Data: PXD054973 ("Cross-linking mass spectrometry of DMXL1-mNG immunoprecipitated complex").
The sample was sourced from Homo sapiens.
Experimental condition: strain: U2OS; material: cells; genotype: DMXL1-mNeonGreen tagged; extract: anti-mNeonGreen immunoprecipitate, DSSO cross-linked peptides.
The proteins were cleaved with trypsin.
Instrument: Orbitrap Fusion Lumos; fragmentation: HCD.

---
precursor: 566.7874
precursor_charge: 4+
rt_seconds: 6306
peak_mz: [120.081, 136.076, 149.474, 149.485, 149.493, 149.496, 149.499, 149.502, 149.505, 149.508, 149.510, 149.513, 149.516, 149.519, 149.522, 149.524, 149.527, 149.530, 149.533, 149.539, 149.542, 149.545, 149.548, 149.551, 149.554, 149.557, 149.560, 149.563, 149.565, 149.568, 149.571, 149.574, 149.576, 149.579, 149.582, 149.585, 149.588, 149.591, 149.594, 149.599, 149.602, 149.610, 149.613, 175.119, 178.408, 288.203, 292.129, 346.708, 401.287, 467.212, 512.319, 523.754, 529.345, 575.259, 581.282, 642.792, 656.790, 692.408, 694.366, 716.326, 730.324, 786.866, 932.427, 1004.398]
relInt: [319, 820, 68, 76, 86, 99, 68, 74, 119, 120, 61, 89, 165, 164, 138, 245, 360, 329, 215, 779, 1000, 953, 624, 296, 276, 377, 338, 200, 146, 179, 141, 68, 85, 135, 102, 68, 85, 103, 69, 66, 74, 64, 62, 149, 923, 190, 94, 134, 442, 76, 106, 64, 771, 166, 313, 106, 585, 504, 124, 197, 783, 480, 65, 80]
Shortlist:
#1 TQHLSNDHICYFLYQILR	confident, 99%
Molecular formula: C103H154N28O28S
Theoretical neutral mass: 2263.1208 Da
Precursor error: -0.1 ppm
Bond coverage: 10 of 17
From protein: Mitogen-activated protein kinase 1 (MAPK1, P28482)
Position in protein: 118-135
Organism: Homo sapiens
Observed mass: 2263.120 Da
Peak labels: 175.119 y1 | 288.203 y2 | 401.287 y3 | 529.345 y4 | 692.408 y5 | 346.708 y5++ | 467.212 b8++ | 523.754 b9++ | 575.259 b10++ | 656.790 b11++ | 730.324 b12++ | 786.866 b13++ | 932.427 b15++ | 512.319 y4-NH3 | 120.081 Imm-F | 136.076 Imm-Y